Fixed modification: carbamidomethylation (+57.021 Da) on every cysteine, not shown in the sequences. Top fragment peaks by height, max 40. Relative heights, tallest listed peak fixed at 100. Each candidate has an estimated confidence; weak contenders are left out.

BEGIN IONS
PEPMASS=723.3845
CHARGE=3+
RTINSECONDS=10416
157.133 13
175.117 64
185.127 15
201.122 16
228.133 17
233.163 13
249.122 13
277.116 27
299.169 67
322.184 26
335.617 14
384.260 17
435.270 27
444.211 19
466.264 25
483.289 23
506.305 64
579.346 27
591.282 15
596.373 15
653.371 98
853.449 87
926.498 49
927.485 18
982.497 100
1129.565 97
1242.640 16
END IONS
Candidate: IANIAISNELFEEAFAIFR
Assignment confidence: 0.99
Not ruled out: none
Modified residues: none
Calculated mass: 2167.1314 Da
Bond coverage: 13 of 18
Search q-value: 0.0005
Order not fixed by the main ion series: I1-A2, I4-A5, S7-E9, E13-A14
Labelled peaks: a2 at 157.133, y1 at 175.117, b2 at 185.127, int IS at 201.122, int NI at 228.133, int FE-CO at 249.122, int FE at 277.116, b3 at 299.169, y2 at 322.184, y3 at 435.270, b5-NH3 at 466.264, b5 at 483.289, y4 at 506.305, b6-NH3 at 579.346, b6 at 596.373, y5 at 653.371, y7 at 853.449, b9 at 926.498, y8 at 982.497, y9 at 1129.565, y10 at 1242.640

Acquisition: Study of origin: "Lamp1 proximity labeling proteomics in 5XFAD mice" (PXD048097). The sample was obtained from Mus musculus. Sample conditions: treatment: proximity labeling with Lamp1 bait. The proteins were cleaved with trypsin. The mass spectrometer used was Q Exactive, with HCD as the fragmentation method.